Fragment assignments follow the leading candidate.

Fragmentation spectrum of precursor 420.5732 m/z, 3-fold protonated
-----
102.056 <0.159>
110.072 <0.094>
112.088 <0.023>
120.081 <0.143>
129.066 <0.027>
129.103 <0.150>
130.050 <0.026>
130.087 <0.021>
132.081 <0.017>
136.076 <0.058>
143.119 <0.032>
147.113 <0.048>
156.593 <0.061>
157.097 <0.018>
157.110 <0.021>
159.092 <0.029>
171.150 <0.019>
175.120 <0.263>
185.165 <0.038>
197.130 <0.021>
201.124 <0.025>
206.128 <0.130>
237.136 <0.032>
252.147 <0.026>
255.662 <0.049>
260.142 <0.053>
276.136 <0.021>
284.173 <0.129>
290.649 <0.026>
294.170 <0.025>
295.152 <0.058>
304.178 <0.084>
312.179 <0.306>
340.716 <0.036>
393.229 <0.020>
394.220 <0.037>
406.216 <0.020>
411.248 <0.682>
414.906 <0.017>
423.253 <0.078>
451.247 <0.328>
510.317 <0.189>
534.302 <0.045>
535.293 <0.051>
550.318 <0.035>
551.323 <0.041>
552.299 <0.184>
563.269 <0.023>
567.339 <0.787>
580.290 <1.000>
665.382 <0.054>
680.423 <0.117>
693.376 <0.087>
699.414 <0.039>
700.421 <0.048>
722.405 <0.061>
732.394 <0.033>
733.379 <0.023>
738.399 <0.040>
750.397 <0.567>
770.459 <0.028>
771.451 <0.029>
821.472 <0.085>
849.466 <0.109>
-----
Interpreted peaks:
Imm-E 102.056
Imm-H 110.072
Imm-R-NH3 112.088
Imm-F 120.081
int(GV-CO) 129.103
y2^2+ 156.593
int(GV) 157.097
y1-H2O 157.110
y1 175.120
y3^2+ 206.128
int(VH) 237.136
y4^2+ 255.662
y5^2+ 284.173
b4^2+ 290.649
y2-H2O 294.170
y2-NH3 295.152
b2 304.178
y2 312.179
y6^2+ 340.716
int(GVVH) 393.229
y3-NH3 394.220
y3 411.248
a3 423.253
b3 451.247
y4 510.317
a4 552.299
b4-NH3 563.269
y5 567.339
b4 580.290
a5 665.382
y6 680.423
b5 693.376
a6 722.405
b6 750.397
a7 821.472
b7 849.466
First choice: RFFELGVVHR
ID confidence: 99%
Not ruled out: -
Calculated monoisotopic mass: 1258.6935 Da
Explained intensity: 87%
Residues whose order the peaks leave open: R1-F2

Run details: Species in the dataset: Nitratidesulfovibrio vulgaris str. Hildenborough and Methanococcus maripaludis S2. Digestion enzyme: trypsin. Instrument = Orbitrap Exploris 480; fragmentation = HCD.